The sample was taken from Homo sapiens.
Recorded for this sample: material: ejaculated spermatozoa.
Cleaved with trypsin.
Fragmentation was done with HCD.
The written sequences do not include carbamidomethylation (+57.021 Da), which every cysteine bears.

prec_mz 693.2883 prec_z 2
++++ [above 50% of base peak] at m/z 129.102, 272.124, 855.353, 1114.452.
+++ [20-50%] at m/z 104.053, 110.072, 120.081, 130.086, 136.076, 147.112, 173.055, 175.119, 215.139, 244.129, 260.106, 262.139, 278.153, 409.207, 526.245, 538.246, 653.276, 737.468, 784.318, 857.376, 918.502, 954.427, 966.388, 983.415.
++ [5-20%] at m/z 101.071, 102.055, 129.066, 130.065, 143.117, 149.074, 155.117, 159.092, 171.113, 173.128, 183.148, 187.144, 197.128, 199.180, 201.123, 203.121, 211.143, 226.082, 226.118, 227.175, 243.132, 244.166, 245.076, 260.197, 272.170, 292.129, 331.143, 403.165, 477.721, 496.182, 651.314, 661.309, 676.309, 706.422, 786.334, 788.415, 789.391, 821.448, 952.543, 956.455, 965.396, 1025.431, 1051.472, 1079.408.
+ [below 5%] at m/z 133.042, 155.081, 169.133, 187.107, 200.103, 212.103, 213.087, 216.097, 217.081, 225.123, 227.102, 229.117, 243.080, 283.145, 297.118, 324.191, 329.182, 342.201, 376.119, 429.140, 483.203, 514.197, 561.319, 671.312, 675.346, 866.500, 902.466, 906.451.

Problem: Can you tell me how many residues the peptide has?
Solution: 12 residues.

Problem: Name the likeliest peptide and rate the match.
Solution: {"DGVMQAMDEFDK": "99%"}

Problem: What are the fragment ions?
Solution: 147.112 is y1 | 262.139 is y2 | 409.207 is y3 | 538.246 is y4 | 653.276 is y5 | 784.318 is y6 | 855.353 is y7 | 983.415 is y8 | 1114.452 is y9 | 173.055 is b2 | 272.124 is b3 | 403.165 is b4 | 129.102 is y1-H2O | 130.086 is y1-NH3 | 965.396 is y8-H2O | 966.388 is y8-NH3 | 483.203 is y8-H2O++ | 514.197 is b5-NH3 | 244.129 is a3 | 200.103 is internal QA | 217.081 is internal DE-CO | 245.076 is internal DE | 260.106 is internal MQ | 331.143 is internal MQA | 376.119 is internal MDE | 101.071 is immonium Q | 102.055 is immonium E | 104.053 is immonium M | 120.081 is immonium F